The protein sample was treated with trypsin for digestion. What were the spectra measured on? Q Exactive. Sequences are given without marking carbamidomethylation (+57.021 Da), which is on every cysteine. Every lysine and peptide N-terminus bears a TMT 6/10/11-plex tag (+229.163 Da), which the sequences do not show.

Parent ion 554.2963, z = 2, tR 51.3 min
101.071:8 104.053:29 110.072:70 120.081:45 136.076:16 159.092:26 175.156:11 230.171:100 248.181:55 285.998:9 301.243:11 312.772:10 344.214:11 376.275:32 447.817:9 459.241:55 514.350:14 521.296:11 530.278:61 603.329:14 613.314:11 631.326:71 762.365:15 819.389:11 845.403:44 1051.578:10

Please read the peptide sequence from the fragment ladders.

The uncharged mass of the precursor at m/z 554.2963 (2+) is 1106.578 Da.

b ions: N-terminus first, starting mass one proton (1.007):
b1 344.214: +343.207 = N with the terminal +229.16
b2 459.241: +115.027 = D
b3 530.278: +71.037 = A
b4 631.326: +101.048 = T
b5 762.365: +131.039 = M
Subtract the last b ion from the whole peptide (MH+, less water): 327.21 = an open gap

These singly charged ions give only part of the sequence: NDATM(327.21 Da).

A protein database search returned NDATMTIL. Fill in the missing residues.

327.21 = TIL (calculated 327.216)
Peptide mass: 1106.584 Da (calculated).

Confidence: near certain
Annotation: 230.171: cleaved tag; 631.326: b4; 530.278: b3; 459.241: b2; 845.403: b6-H2O; 104.053: immonium M; 762.365: b5; 603.329: a4; 344.214: b1; 613.314: b4-H2O